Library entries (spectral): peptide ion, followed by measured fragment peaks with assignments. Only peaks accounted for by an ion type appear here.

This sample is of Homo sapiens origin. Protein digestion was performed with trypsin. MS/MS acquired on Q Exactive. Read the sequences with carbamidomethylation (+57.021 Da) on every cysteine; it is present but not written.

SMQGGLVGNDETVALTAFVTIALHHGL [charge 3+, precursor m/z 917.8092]
191.084 : 212 (a2+)
219.079 : 69 (b2+)
228.134 : 71 (internal-GGL)
326.180 : 340 (y3+)
347.137 : 67 (b3+)
443.170 : 102 (b5-H2O+)
461.178 : 60 (b5+)
463.240 : 231 (y4+)
556.253 : 114 (b6-H2O+)
576.323 : 148 (y5+)
647.365 : 506 (y6+)
673.332 : 144 (b7+)
861.490 : 725 (y8+)
960.555 : 394 (y9+)
1107.629 : 698 (y10+)
1178.670 : 620 (y11+)
1279.722 : 999 (y12+)
1392.812 : 221 (y13+)
1463.829 : 823 (y14+)
2079.081 : 326 (y20+)
2178.150 : 239 (y21+)
Posterior probability: 99%